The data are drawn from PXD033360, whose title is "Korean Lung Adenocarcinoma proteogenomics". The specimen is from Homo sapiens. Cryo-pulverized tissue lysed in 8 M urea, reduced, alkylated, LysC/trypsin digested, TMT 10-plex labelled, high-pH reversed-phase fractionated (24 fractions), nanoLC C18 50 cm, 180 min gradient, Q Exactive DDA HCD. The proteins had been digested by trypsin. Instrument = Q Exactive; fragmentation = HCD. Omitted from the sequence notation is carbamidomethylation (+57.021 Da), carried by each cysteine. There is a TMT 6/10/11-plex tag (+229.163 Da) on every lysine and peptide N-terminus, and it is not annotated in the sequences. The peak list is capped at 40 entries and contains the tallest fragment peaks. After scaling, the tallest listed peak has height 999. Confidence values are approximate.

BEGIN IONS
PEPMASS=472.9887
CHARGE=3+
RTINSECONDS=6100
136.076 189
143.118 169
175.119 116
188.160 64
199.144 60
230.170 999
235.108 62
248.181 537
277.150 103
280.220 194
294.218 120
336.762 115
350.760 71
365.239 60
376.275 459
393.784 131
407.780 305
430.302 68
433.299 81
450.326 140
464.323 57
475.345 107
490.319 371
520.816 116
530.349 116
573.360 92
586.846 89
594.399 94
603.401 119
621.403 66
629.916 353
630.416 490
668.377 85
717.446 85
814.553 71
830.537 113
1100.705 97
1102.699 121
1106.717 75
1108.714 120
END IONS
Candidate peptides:
1) KLNIGGK, probability 0.99
Elemental formula: C56[13C]12H120N13[15N]3O15
Share of listed intensity explained: 41%
Bond coverage: 6 of 6
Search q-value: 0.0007
From protein: Ras-related protein Rab-21 (RAB21, Q9UL25)
Species: Homo sapiens
Order not shown by the fragments: none
Ions assigned:
y1	376.28
y2	433.30
y3	490.32
y4	603.40
y5	717.45
y6	830.54
b1++	294.22
b2++	350.76
b3	814.55
b3++	407.78
b4++	464.32
tag ion	230.17